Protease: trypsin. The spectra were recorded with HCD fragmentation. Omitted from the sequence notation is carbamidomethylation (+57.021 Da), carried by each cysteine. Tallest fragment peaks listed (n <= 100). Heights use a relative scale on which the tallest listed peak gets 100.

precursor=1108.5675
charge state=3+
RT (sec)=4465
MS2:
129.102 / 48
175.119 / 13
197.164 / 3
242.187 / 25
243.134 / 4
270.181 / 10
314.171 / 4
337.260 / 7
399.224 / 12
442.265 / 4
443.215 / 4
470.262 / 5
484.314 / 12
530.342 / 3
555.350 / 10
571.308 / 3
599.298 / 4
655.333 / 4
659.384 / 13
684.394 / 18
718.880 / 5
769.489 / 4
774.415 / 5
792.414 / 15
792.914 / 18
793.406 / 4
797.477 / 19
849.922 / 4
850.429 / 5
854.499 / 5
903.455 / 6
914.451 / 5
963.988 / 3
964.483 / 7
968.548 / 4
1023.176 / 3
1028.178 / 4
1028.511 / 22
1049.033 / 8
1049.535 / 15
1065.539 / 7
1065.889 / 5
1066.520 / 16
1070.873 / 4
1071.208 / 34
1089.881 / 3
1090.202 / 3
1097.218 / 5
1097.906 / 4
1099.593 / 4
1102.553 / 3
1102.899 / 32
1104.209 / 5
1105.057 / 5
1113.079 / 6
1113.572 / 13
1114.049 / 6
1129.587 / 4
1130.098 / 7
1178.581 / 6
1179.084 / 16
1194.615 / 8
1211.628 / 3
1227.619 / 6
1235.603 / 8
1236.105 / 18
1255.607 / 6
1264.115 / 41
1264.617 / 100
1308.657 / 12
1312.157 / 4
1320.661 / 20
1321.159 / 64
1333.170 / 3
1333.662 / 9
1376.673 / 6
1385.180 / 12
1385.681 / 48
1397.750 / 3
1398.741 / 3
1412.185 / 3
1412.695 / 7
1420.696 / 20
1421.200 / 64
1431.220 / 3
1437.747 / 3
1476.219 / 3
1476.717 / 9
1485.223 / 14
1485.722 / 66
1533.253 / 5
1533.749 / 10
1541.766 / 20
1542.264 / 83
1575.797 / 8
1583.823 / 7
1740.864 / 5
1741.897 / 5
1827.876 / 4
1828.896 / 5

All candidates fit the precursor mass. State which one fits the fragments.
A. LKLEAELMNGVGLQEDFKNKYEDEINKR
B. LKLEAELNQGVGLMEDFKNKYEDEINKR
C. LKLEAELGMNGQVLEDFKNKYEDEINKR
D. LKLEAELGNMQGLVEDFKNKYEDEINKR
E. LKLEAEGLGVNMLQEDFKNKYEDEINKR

D fits best.

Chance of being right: 99%
Peak annotations: 175.119 is y(1); 242.187 is b(2); 270.181 is internal GLV; 314.171 is internal LEA; 337.260 is b(3)-H2O; 399.224 is internal GLVE; 442.265 is internal KLEA; 443.215 is internal LEAE; 484.314 is b(4); 530.342 is y(4); 555.350 is b(5); 659.384 is y(5); 684.394 is b(6); 718.880 is y(11)(2+); 774.415 is y(6); 792.414 is y(12)(2+); 792.914 is y(12)(2+)+i; 797.477 is b(7); 849.922 is y(13)(2+); 850.429 is y(13)(2+)+i; 854.499 is b(8); 903.455 is y(7); 914.451 is y(14)(2+); 963.988 is y(15)(2+); 964.483 is y(15)(2+)+i; 968.548 is b(9); 1028.178 is y(26)(3+); 1049.033 is y(17)(2+); 1049.535 is y(17)(2+)+i; 1065.539 is b(19)(2+); 1066.520 is y(8); 1070.873 is y(27)(3+); 1099.593 is b(10); 1102.899 is prec-NH3(3+); 1129.587 is b(20)(2+); 1178.581 is y(19)(2+); 1179.084 is y(19)(2+)+i; 1194.615 is y(9); 1235.603 is y(20)(2+); 1236.105 is y(20)(2+)+i; 1255.607 is y(21)-NH3(2+); 1264.115 is y(21)(2+); 1264.617 is y(21)(2+)+i; 1308.657 is y(10); 1312.157 is y(22)-NH3(2+); 1320.661 is y(22)(2+); 1333.170 is b(23)(2+); 1333.662 is b(23)(2+)+i; 1376.673 is y(23)-NH3(2+); 1385.180 is y(23)(2+); 1397.750 is b(13); 1412.185 is y(24)-NH3(2+); 1412.695 is y(24)-NH3(2+)+i; 1420.696 is y(24)(2+); 1421.200 is y(24)(2+)+i; 1476.219 is y(25)-H2O(2+); 1476.717 is y(25)-NH3(2+); 1485.223 is y(25)(2+); 1533.253 is y(26)-NH3(2+); 1533.749 is y(26)-NH3(2+)+i; 1541.766 is y(26)(2+); 1583.823 is y(12); 1827.876 is y(14)